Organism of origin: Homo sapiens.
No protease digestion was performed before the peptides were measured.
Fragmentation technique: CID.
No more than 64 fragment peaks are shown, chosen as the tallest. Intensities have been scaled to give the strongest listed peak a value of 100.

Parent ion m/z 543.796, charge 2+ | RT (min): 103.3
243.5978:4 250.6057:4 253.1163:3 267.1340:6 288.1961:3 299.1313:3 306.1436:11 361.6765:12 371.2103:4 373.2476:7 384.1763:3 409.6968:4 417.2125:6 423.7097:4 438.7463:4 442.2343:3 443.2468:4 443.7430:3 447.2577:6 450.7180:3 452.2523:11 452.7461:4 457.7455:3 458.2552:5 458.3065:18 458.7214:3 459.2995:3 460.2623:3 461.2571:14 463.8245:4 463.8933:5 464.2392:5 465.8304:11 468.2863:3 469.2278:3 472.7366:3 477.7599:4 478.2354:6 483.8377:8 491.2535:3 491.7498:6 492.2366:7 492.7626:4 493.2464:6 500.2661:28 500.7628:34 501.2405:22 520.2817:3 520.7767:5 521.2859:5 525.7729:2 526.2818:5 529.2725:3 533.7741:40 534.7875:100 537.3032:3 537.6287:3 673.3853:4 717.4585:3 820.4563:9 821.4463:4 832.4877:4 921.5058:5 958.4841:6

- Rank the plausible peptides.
  KTKSVEFTF (95%)

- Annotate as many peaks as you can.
  y2 (267.1340), y8 (958.4841), b6 (673.3853), b7 (820.4563), b8 (921.5058), b8++ (461.2571), b8-H2O++ (452.2523), b8-NH3++ (452.7461), prec-H2O++ (534.7875)

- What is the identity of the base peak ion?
  That peak, m/z 534.7875, is prec-H2O++: the whole peptide after loss of water.

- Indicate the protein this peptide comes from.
  Leukocyte surface antigen CD47 (CD47, Q08722), residues 24 to 32.